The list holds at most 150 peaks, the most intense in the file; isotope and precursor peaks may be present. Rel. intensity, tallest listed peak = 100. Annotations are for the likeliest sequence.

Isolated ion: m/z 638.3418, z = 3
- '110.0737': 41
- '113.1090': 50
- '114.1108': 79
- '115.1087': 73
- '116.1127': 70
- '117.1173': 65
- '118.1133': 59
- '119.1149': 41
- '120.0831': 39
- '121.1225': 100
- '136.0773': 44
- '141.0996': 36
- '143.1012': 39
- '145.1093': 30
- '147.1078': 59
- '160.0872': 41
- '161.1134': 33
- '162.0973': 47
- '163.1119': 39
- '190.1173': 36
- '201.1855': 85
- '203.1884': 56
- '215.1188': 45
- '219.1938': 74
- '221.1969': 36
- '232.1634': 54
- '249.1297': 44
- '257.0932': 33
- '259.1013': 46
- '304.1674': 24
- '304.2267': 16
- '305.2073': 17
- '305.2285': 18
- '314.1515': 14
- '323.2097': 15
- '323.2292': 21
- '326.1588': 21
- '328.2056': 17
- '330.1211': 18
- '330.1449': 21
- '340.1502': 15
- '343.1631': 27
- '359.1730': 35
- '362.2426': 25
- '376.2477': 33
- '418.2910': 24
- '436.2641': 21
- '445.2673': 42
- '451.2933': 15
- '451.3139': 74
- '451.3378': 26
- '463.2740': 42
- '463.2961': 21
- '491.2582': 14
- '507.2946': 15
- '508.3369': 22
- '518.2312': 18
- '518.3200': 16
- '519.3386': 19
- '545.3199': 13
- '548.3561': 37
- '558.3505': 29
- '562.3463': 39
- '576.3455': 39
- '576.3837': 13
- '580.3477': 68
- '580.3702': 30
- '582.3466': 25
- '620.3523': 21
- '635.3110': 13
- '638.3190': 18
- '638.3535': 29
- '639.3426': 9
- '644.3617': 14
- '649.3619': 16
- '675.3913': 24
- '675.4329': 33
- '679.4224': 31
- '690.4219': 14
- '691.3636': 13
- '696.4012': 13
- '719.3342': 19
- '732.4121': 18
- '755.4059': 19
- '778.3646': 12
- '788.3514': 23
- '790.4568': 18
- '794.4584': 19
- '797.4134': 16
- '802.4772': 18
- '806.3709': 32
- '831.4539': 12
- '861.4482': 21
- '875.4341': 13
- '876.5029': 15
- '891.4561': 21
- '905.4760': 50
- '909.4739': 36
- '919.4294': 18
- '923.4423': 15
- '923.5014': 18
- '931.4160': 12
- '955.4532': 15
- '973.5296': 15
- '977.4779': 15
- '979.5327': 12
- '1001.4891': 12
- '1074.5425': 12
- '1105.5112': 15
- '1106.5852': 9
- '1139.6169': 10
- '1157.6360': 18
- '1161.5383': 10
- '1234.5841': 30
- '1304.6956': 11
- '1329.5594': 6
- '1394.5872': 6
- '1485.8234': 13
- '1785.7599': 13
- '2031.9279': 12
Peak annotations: 451.3139 is y1 +K[+304.2054] | 580.3702 is y2 +E | 679.4224 is y3 +V | 794.4584 is y4 +D | 909.4739 is y5 +N[+0.9840] | 376.2477 is b1 +[+304.2054]-A | 463.2740 is b2 +S | 675.4329 is b4 +LV | 790.4568 is b5 +N[+0.9840] | 905.4760 is b6 +D | 1234.5841 is b9 +VN[+0.9840]D | 562.3463 is y2-H2O | 891.4561 is y5-H2O | 445.2673 is b2-H2O | 558.3505 is b3-H2O | 548.3561 is a3 | 113.1090 is reporter | 114.1108 is reporter | 115.1087 is reporter | 116.1127 is reporter | 117.1173 is reporter | 118.1133 is reporter | 119.1149 is reporter | 121.1225 is reporter
Best match: [+304.2054]-ASLVN[+0.9840]DVN[+0.9840]DVEK[+304.2054]
Confidence: 98%
PTMs: an iTRAQ 8-plex tag on the N-terminus, deamidation on N5, deamidation on N8 and an iTRAQ 8-plex tag on K12; Chemical formula: C68[13C]14H137N19[15N]2O30; Mass error: -11.2 ppm; Explained intensity: 32%; Backbone bonds with an ion: 10 of 11; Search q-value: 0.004; Observed mass: 1912.004 Da; Order taken from the database: L3-V4

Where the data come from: Organism of origin: Arachis hypogaea. The sample: run type: fraction series; material: shell; extract: high-pH reversed-phase peptide fraction; itraq channels: mixed treatment conditions. Digest: trypsin. The peptides were measured on TripleTOF 5600.